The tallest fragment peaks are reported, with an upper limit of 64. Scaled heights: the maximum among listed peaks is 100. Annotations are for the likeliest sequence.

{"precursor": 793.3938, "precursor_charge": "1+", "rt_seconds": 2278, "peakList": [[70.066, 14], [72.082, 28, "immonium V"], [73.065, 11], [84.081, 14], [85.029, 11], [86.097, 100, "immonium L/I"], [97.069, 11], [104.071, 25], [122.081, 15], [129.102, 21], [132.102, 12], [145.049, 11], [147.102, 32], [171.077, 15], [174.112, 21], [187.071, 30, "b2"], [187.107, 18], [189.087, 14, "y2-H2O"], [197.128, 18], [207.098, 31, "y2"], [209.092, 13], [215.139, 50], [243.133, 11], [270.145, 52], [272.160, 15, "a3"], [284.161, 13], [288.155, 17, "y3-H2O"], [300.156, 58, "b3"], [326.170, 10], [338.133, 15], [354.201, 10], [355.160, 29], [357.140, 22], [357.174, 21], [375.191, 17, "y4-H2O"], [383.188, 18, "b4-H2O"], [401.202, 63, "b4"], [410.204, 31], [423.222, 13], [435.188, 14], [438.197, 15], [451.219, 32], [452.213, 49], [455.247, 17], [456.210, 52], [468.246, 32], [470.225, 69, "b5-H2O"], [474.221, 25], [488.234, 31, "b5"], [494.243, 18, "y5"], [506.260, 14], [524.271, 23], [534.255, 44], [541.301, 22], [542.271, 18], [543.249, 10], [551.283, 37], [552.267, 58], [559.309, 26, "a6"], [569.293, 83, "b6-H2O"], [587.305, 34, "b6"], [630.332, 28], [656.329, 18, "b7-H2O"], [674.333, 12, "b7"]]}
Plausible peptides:
1. GEITSVST (confidence 0.99)
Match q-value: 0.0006; Protein's organism: Homo sapiens; Residues whose order the peaks leave open: G1-E2

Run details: Material from Homo sapiens was analysed. Recorded for this sample: strain: HMy2.C1R transfected with HLA-B*40:02; material: B lymphoblastoid cells; extract: HLA class I-bound peptides (W6/32 immunoaffinity, acid elution). Enzyme field: none; sample not digested. Acquisition details: instrument Q Exactive, fragmentation HCD.